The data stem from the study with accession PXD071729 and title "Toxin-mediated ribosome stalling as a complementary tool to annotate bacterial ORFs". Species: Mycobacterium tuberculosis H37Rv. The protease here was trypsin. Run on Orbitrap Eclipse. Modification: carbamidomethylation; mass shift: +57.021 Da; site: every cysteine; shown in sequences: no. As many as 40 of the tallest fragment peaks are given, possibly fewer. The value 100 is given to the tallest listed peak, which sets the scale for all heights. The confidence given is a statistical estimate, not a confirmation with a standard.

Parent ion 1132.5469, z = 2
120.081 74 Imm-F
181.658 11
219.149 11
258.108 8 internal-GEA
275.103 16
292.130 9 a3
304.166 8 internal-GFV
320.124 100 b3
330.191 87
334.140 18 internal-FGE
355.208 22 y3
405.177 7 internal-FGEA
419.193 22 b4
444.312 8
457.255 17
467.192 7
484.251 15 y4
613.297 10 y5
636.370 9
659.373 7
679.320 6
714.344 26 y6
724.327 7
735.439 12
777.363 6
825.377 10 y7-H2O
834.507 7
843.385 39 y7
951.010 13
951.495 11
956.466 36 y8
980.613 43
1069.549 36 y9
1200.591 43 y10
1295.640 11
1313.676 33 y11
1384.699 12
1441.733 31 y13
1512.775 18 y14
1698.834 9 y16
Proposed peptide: DGFVFGEAGALMLIETEEHAK (confident, 99%)
PTMs: none
Molecular formula: C101H154N24O33S
Calculated mass: 2263.0831 Da
Precursor error: -1.7 ppm
Cleavages seen: 14 of 20
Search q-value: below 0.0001
Source protein: 3-oxoacyl-[acyl-carrier-protein] synthase 1 (kasA, P9WQD9)
Position in protein: 235-255
Species: Mycobacterium tuberculosis
Precursor neutral mass: 2263.079 Da